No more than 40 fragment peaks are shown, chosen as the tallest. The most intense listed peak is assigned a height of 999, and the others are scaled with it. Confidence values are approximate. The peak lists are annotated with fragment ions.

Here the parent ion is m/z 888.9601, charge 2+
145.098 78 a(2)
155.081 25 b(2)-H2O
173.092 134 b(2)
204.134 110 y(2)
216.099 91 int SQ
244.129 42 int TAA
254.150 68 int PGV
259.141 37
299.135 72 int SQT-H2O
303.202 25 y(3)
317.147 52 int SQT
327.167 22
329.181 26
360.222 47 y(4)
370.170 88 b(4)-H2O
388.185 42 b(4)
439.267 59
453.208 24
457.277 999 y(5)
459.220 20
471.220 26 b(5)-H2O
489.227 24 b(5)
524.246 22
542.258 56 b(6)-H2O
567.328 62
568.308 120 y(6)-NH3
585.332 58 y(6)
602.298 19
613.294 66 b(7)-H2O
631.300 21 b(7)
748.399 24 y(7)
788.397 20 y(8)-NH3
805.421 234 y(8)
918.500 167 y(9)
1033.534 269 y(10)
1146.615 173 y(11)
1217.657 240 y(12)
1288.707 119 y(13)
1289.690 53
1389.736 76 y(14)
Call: TASQTAALDIGYQPGVGK, probability 0.99
Modifications: none | Monoisotopic mass: 1775.9054 Da | Precursor mass error: +0.2 ppm | Bond coverage: 14 of 17

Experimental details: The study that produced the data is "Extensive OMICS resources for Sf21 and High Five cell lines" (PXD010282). The study's record names Spodoptera frugiperda and Trichoplusia ni. The proteins underwent trypsin digestion. Processing: isotope clusters collapsed and converted to charge 1; other peaks left as measured.